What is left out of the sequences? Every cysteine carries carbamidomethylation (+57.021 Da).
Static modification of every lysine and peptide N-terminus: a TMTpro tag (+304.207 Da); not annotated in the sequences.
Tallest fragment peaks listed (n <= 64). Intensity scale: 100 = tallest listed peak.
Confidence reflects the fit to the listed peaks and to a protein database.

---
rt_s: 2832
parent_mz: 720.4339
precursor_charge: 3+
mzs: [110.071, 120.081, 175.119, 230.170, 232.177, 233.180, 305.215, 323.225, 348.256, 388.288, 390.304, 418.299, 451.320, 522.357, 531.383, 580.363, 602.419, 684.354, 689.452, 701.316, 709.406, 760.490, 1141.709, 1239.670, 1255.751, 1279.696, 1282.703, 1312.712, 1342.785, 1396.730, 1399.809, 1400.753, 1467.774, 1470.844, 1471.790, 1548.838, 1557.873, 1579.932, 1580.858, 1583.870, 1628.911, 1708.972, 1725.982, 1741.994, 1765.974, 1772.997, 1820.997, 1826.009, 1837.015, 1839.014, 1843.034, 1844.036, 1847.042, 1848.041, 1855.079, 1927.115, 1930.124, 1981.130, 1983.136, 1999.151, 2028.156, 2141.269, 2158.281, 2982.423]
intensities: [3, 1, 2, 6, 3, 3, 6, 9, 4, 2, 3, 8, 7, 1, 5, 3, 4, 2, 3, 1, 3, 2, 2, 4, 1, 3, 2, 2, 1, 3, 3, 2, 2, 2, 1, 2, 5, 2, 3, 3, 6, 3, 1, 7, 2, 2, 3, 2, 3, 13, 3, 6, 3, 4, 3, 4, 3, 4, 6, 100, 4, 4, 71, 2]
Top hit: LLASAGSNKEEK
Conf.: secure, 99%
Modified residues: only the fixed ones | Molecular formula: C76[13C]21H166N18[15N]6O29 | Precursor mass error: +0.9 ppm | Cleavages seen: 11 of 11 | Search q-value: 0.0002 | Observed mass: 2158.280 Da
Ion assignments: b1 at 418.299; y11 at 1741.994; y1 at 451.320; y10 at 1628.911; intact tag at 305.215; b2 at 531.383; y9 at 1557.873; b3 at 602.419; y7 at 1399.809; b11 at 1708.972; b4 at 689.452; a1 at 390.304; y2 at 580.363; y3 at 709.406; b5 at 760.490; y8 at 1470.844; b10 at 1579.932; y4 at 1141.709; y6 at 1342.785; y5 at 1255.751

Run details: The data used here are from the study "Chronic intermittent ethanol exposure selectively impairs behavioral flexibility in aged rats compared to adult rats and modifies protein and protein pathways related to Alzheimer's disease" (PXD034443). Taxon: Rattus norvegicus. Sample details: material: hippocampus; time: aged (70 weeks old at start); tmt mix: ethanol gavage and water gavage rats; fraction: 14. Peptides were generated by digestion with trypsin. Note that the instrument was Q Exactive HF.